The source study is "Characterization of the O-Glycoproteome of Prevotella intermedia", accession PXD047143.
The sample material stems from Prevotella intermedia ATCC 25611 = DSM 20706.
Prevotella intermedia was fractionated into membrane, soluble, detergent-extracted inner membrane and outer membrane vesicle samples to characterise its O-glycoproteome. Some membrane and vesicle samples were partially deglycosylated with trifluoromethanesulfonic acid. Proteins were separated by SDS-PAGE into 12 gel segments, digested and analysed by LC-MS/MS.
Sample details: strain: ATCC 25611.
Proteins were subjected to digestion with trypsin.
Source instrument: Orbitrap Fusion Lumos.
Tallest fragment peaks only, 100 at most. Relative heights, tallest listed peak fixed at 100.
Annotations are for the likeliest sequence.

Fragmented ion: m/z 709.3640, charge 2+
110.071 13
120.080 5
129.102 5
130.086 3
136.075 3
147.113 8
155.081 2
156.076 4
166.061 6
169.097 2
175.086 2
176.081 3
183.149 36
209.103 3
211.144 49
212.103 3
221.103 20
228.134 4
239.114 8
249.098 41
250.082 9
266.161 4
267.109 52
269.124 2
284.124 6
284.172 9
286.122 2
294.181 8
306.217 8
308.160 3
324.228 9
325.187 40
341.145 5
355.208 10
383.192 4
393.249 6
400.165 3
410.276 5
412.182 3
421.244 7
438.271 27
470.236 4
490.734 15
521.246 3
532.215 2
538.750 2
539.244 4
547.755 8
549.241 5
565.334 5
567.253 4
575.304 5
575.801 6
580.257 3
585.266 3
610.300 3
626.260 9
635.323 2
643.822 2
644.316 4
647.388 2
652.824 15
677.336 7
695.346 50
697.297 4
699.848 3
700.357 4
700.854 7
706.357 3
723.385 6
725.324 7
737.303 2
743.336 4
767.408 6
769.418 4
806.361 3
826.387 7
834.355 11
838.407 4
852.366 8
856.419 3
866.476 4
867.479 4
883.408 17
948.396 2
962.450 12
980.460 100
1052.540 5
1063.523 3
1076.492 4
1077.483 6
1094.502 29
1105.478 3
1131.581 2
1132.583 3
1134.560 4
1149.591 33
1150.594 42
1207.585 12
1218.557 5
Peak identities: 110.07 (immonium H); 129.10 (y1-H2O); 130.09 (y1-NH3); 147.11 (y1); 155.08 (PG internal); 183.15 (a2); 209.10 (AH internal); 211.14 (b2); 212.10 (NP internal); 228.13 (IN internal); 266.16 (y2-H2O); 269.12 (NPG internal); 284.17 (y2); 286.12 (PGM internal); 306.22 (b3-H2O); 324.23 (b3); 325.19 (PIN internal); 341.15 (PQD internal); 355.21 (y3); 400.17 (NPGM internal); 410.28 (a4); 412.18 (PQDA internal); 421.24 (b4-NH3); 438.27 (b4); 470.24 (y4); 490.73 (y9++); 538.75 (y10-H2O++); 539.24 (y10-NH3++); 547.76 (y10++); 549.24 (PQDAH internal); 610.30 (PINPGM internal); 626.26 (PGMPQD internal); 643.82 (y12-H2O++); 644.32 (y12-NH3++); 652.82 (y12++); 677.34 (y6-H2O); 695.35 (y6); 700.36 (precursor-H2O++); 700.85 (precursor-NH3++); 706.36 (b7-NH3); 723.39 (b7); 826.39 (y7); 883.41 (y8); 962.45 (y9-H2O); 980.46 (y9); 1063.52 (b10); 1076.49 (y10-H2O); 1077.48 (y10-NH3); 1094.50 (y10); 1134.56 (b11); 1207.59 (y11)
Peptide: LPINPGMPQDAHK [near certain, 99%]
Molecular formula: C62H100N18O18S | Monoisotopic mass: 1416.7184 Da | Error: -3.5 ppm | Intensity explained: 62% | Neutral mass: 1416.713 Da | Order not fixed by the main ion series: P8-Q9